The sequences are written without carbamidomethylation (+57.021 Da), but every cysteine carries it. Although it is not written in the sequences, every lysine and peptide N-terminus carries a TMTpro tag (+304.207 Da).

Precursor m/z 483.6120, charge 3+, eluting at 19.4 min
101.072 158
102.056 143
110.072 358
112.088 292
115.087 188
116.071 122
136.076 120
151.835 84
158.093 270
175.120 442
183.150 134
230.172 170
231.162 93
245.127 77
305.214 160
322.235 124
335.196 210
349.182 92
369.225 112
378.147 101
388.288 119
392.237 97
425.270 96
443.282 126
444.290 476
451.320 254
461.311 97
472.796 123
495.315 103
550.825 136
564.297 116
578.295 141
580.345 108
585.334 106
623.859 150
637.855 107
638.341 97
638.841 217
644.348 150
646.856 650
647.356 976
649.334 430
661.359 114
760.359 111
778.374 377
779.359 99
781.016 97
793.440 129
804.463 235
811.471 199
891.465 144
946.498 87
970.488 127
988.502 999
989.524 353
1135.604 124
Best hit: RPLEATQSSR [very high, 99%]
Theoretical neutral mass: 1447.8068 Da; Precursor mass error: +5.1 ppm; Share of listed intensity explained: 40%; Cleavages seen: 7 of 9; Protein: E3 ubiquitin-protein ligase CBL (Cbl, P22682); Measured neutral mass: 1447.814 Da
Identified fragments: 101.072 = imm Q | 102.056 = imm E | 112.088 = imm R-NH3 | 158.093 = y1-NH3 | 175.120 = y1 | 231.162 = b1++ | 245.127 = y2-NH3 | 305.214 = intact tag | 349.182 = y3 | 392.237 = b4-NH3++ | 461.311 = b1 | 550.825 = b7++ | 578.295 = y5 | 585.334 = b8-H2O++ | 637.855 = b9++ | 649.334 = y6 | 760.359 = y7-H2O | 778.374 = y7 | 891.465 = y8 | 970.488 = y9-H2O | 988.502 = y9

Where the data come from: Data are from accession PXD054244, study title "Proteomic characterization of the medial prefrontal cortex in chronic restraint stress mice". The sample originates from Mus musculus. The sample: material: medial prefrontal cortex. The peptides result from digestion with trypsin. Analysis was carried out on Orbitrap Fusion Lumos.